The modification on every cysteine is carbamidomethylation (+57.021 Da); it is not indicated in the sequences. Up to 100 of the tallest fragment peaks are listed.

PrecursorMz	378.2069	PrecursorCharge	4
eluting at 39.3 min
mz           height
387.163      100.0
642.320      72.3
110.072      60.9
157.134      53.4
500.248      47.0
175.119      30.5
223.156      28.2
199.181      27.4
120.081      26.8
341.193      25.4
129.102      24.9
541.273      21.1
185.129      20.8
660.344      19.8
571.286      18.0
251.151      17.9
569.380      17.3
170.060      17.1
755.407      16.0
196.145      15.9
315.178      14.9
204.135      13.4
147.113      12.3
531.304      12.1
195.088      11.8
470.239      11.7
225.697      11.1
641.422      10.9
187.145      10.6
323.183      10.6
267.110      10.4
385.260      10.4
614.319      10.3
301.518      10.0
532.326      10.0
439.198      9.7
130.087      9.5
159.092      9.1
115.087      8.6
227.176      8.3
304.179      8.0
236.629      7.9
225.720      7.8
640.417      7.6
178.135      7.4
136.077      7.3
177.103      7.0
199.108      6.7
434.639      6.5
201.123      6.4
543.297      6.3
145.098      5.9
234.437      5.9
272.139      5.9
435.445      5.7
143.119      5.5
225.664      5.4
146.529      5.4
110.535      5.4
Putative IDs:
1. RDDIAALITAEHGK: very high, 99%
Chemical formula: C64H108N20O22
Calculated mass: 1508.7947 Da
Precursor mass error: +2.5 ppm
Matched intensity: 59%
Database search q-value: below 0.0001
Neutral mass: 1508.798 Da
Explained peaks:
ion	m/z
y1 +K	147.11
y2 +G	204.14
y3 +H	341.19
y4 +E	470.24
y5 +A	541.27
b2 +RD	272.14
b3 +D	387.16
b4 +I	500.25
b5 +A	571.29
b6 +A	642.32
b7 +L	755.41
y1-18	129.10
y1-17	130.09
y3-18	323.18
internal IA-28	157.13
internal IA	185.13
internal HG	195.09
internal LI-28	199.18
internal LI	227.18
internal EH	267.11
internal TAEH	439.20
imm. H	110.07

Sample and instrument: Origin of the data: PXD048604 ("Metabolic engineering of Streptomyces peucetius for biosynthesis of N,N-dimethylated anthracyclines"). The specimen is from Streptomyces peucetius subsp. caesius. Protease: trypsin. The instrument was Q Exactive HF, and the fragmentation method was HCD.